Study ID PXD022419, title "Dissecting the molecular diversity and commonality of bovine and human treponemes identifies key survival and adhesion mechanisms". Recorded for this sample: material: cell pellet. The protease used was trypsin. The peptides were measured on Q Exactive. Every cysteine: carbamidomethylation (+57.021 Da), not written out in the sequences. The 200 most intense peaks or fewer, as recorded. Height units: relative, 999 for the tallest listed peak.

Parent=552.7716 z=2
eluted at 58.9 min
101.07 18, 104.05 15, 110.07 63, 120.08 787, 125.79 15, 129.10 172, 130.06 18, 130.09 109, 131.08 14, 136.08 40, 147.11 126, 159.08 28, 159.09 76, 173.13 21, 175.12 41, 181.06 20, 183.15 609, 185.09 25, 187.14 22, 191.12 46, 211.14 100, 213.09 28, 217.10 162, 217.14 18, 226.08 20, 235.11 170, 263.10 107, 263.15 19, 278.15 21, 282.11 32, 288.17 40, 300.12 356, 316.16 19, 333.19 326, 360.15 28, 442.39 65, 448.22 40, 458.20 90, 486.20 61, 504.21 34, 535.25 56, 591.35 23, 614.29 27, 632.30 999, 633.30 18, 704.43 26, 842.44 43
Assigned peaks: [(632.30, "y5"), (120.08, "imm. F"), (183.15, "internal PI-CO"), (300.12, "internal PSD"), (333.19, "y2"), (129.10, "y1-H2O"), (235.11, "a2"), (147.11, "y1"), (130.09, "y1-NH3"), (263.10, "b2"), (211.14, "internal PI"), (159.09, "imm. W"), (486.20, "internal PSDW"), (535.25, "y4"), (842.44, "y7"), (448.22, "y3"), (282.11, "internal PSD-H2O"), (213.09, "internal DP"), (360.15, "b3"), (614.29, "y5-H2O"), (185.09, "internal PS"), (316.16, "y2-NH3"), (633.30, "y5 isotope")]
Proposed peptide: FDPIPSDWK
Estimated confidence: 99%
Modified residues: none
Formula: C53H73N11O15
Error: -0.1 ppm
Source protein: CarD-like/TRCF RNAP-interacting domain-containing protein (HMPREF9195_00426, A0AA87TFP3)
Observed mass: 1103.529 Da